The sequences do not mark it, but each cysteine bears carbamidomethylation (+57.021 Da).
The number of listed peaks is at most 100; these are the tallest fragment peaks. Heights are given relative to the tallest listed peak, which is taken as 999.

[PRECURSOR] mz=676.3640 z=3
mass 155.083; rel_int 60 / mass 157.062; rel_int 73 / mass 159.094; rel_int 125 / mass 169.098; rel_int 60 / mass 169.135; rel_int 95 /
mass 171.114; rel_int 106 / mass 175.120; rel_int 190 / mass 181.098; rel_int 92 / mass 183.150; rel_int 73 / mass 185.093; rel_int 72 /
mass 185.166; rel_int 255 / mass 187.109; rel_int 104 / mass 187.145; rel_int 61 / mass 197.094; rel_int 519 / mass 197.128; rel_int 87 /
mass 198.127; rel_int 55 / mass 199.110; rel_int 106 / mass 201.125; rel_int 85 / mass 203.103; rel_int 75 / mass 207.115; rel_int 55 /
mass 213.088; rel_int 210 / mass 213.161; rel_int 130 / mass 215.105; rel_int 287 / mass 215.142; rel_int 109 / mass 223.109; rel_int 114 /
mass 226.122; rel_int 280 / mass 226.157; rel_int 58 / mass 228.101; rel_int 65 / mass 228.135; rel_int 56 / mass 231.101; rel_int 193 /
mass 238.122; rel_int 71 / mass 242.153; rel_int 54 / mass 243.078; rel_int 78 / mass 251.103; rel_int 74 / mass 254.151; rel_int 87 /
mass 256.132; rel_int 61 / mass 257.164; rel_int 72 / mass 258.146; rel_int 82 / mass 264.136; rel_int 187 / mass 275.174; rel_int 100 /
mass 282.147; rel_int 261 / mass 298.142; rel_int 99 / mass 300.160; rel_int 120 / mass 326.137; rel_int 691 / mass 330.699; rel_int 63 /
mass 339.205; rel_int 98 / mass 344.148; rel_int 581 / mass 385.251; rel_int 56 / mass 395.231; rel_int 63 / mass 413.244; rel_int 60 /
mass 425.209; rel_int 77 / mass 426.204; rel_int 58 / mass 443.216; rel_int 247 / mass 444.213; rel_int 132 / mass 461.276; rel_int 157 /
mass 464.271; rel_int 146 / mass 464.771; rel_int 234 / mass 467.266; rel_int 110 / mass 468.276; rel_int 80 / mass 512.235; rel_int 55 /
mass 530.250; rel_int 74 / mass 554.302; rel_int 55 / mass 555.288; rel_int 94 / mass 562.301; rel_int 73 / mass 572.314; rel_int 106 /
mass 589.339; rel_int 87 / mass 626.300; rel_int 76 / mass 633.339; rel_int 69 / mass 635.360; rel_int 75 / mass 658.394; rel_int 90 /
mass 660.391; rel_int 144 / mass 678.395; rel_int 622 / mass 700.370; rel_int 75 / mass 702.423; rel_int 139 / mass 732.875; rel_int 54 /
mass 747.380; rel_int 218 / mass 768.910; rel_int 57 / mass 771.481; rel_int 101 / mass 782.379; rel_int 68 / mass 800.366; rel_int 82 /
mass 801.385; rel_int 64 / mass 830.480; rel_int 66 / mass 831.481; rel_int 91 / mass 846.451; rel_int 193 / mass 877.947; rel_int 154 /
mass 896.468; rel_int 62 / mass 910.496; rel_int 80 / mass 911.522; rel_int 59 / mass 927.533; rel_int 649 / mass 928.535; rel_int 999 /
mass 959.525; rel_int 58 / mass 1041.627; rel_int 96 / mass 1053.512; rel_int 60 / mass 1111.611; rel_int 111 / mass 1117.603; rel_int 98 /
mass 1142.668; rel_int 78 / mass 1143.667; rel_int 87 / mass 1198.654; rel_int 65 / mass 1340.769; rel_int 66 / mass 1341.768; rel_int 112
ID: (+42.01)-ATEVSSAPTTLPQLQSVQK
How sure: very strong, 99%
Mods: acetylation on the N-terminus; Chemical formula: C87H147N23O32; Calculated monoisotopic mass: 2026.0582 Da; Share of listed intensity explained: 37%; Cleavages seen: 10 of 18; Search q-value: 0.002; Measured neutral mass: 2026.070 Da; Order not fixed by the main ion series: A1-T2, S6-L11, S16-V17, Q18-K19
Assignments: 187.11 = a2; 197.09 = b2-H2O; 215.11 = b2; 238.12 = internal-SAP-H2O; 256.13 = internal-SAP; 257.16 = y2-H2O; 258.15 = y2-NH3; 275.17 = y2; 282.15 = internal-PTT-H2O; 300.16 = internal-PTT; 326.14 = b3-H2O; 339.21 = internal-LPQ; 344.15 = b3; 413.24 = internal-PTTL; 425.21 = b4-H2O; 443.22 = b4; 461.28 = y4; 464.27 = y8++; 467.27 = internal-PQLQ; 512.24 = b5-H2O; 530.25 = b5; 554.30 = internal-PQLQS; 572.31 = y5-NH3; 589.34 = y5; 702.42 = y6; 830.48 = y7; 927.53 = y8

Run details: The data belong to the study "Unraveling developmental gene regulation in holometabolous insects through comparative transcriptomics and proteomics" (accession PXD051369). Species: Bombyx mori. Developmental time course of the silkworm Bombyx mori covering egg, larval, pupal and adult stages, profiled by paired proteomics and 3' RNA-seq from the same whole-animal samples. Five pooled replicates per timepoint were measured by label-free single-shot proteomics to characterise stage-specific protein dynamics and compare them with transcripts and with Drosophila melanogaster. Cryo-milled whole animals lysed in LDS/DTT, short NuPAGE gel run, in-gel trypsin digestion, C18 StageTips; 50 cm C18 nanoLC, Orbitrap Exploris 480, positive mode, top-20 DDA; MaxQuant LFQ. Sample details: material: whole animal; time: egg, freshly laid (white); stage: egg. The sample was digested using trypsin. Instrument and fragmentation method: Orbitrap Exploris 480, HCD.